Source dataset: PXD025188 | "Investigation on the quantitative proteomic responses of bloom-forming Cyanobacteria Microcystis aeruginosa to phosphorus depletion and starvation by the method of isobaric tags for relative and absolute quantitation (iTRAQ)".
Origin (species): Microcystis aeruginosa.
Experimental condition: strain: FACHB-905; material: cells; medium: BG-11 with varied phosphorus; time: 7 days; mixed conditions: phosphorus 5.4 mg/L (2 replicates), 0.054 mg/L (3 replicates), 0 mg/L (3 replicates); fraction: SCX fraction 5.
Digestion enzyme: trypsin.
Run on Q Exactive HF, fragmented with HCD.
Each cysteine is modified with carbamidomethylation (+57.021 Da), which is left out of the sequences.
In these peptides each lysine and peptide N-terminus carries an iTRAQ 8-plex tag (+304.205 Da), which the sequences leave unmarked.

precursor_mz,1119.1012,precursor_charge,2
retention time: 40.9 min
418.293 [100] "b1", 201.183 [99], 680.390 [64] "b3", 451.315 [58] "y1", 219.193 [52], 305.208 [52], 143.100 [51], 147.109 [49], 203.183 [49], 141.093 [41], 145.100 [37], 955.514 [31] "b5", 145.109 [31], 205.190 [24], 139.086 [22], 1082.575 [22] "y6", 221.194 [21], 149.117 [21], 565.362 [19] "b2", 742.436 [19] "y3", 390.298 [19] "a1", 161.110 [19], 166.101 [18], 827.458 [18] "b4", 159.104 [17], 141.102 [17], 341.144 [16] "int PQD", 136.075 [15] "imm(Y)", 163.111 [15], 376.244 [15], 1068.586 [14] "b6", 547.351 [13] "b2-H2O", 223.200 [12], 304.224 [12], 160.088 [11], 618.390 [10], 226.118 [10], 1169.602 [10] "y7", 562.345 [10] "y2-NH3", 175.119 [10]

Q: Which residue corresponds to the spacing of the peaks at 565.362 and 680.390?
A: Difference 115.028, in line with aspartate (D) (residue mass 115.027).

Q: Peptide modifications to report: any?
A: Modifications to report: none.

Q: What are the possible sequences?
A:
  IFDFQLSPQDYQK (99%)

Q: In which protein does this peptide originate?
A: Aldo/keto reductase family protein (MAE_58270, B0JIU1), residues 301 to 313.